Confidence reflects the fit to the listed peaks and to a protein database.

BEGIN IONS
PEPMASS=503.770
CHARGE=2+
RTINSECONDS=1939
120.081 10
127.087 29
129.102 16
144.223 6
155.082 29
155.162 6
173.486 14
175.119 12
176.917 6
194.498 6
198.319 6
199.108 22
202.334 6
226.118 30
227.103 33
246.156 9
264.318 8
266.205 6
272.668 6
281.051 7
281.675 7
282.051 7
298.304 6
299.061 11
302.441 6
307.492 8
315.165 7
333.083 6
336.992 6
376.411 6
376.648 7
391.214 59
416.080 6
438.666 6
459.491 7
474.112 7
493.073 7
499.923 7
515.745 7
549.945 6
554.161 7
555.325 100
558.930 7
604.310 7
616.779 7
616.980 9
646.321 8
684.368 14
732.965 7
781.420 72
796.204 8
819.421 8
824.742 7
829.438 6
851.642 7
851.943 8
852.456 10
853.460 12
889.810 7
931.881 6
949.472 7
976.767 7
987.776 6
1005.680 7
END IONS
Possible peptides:
* GPAPEPSPVR: confident
Calculated monoisotopic mass: 1005.5243 Da; Bond coverage: 5 of 9; Neutral mass: 1005.525 Da; Order not shown by the fragments: G1-P2, P6-V9
Assignments: 127.087 -> a2, 155.082 -> b2, 175.119 -> y1, 199.108 -> internal-PE-CO, 226.118 -> b3, 227.103 -> internal-PE, 391.214 -> y7²⁺, 555.325 -> y5, 684.368 -> y6, 781.420 -> y7, 852.456 -> y8

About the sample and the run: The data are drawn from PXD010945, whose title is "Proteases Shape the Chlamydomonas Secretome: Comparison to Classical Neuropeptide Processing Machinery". Sample organism: Chlamydomonas reinhardtii. Conditions of this sample: material: soluble secretome of mating gametes; extract: SDS-PAGE gel slice, tryptic digest. Cleaved with trypsin. MS used: Orbitrap Fusion.